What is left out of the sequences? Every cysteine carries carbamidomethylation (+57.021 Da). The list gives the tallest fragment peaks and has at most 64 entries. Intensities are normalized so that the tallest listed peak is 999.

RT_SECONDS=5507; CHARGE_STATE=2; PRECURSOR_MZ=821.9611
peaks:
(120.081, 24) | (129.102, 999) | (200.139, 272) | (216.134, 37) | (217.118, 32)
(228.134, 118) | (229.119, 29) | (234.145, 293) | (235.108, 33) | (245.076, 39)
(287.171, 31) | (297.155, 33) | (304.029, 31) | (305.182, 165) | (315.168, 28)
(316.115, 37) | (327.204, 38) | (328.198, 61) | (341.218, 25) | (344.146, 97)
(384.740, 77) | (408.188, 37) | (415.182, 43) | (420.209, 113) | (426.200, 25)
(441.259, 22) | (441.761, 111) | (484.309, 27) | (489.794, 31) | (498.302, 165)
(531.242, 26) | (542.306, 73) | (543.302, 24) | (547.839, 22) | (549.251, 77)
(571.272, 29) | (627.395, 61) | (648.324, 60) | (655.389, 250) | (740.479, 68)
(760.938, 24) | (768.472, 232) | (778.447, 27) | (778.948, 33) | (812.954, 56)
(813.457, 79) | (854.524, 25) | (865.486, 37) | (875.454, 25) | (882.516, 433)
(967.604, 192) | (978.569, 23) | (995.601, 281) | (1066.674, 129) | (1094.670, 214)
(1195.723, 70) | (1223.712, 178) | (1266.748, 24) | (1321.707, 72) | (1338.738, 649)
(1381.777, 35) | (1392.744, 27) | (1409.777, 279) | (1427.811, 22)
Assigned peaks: 234.145: y(2) +KS; 305.182: y(3) +A; 420.209: y(4) +D; 549.251: y(5) +E; 648.324: y(6) +V; 875.454: y(8) +NI; 441.259: b(4); 542.306: b(5) +T; 655.389: b(6) +I; 768.472: b(7) +I; 384.740: b(7)²⁺; 882.516: b(8) +N; 441.761: b(8)²⁺; 995.601: b(9) +I; 498.302: b(9)²⁺; 1094.670: b(10) +V; 547.839: b(10)²⁺; 1223.712: b(11) +E; 1338.738: b(12) +D; 1409.777: b(13) +A; 216.134: y(2)-H2O; 217.118: y(2)-NH3; 287.171: y(3)-H2O; 531.242: y(5)-H2O; 865.486: b(8)-NH3; 978.569: b(9)-NH3; 489.794: b(9)-NH3²⁺; 1321.707: b(12)-NH3; 1392.744: b(13)-NH3; 627.395: a(6); 740.479: a(7); 854.524: a(8); 967.604: a(9); 1066.674: a(10); 1195.723: a(11); 1381.777: a(13); 812.954: p-H2O²⁺; 200.139: internal-AK; 228.134: internal-IN; 229.119: internal-VE; 245.076: internal-ED; 315.168: internal-DAK; 316.115: internal-EDA; 327.204: internal-NIV; 341.218: internal-IIN; 344.146: internal-VED; 415.182: internal-VEDA; 813.457: p-H2O²⁺ M+1
Shortlist:
1. RVANTIINIVEDAKS (confidence 99%)
Mods: none | Formula: C70H123N21O24 | Theoretical neutral mass: 1641.9050 Da | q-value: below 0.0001

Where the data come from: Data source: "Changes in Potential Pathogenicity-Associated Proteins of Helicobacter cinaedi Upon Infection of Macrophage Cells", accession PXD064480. The sample under study is from Helicobacter cinaedi CCUG 18818 = ATCC BAA-847. Recorded for this sample: strain: ATCC BAA-847. For digestion, trypsin was used. The instrument in this experiment was Q Exactive HF.